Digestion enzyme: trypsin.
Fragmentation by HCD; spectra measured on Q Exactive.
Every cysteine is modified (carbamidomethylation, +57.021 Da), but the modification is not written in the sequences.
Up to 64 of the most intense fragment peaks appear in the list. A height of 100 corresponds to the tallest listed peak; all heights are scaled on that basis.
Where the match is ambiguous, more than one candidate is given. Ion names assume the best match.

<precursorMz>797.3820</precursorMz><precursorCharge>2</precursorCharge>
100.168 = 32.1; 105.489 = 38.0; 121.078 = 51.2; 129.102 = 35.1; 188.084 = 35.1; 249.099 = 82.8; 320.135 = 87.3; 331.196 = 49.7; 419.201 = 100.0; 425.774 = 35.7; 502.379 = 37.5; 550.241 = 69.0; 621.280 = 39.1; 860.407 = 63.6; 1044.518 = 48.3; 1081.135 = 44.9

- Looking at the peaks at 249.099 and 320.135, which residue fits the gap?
  Delta = 71.036; match: alanine (A) (residue mass 71.037).

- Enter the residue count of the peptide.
  15 amino acid residues.

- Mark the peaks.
  331.196: y3
860.407: y8
1044.518: y10
249.099: b2
320.135: b3
419.201: b4
550.241: b5
621.280: b6
129.102: y1-H2O

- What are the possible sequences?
  (-17.03)-QHAVMAIGVDEEPSK (confidence 99%)

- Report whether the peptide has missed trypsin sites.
  It has none.

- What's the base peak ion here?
  What appears at m/z 419.201 is b4, namely the first 4 residues (QHAV), charge 1+.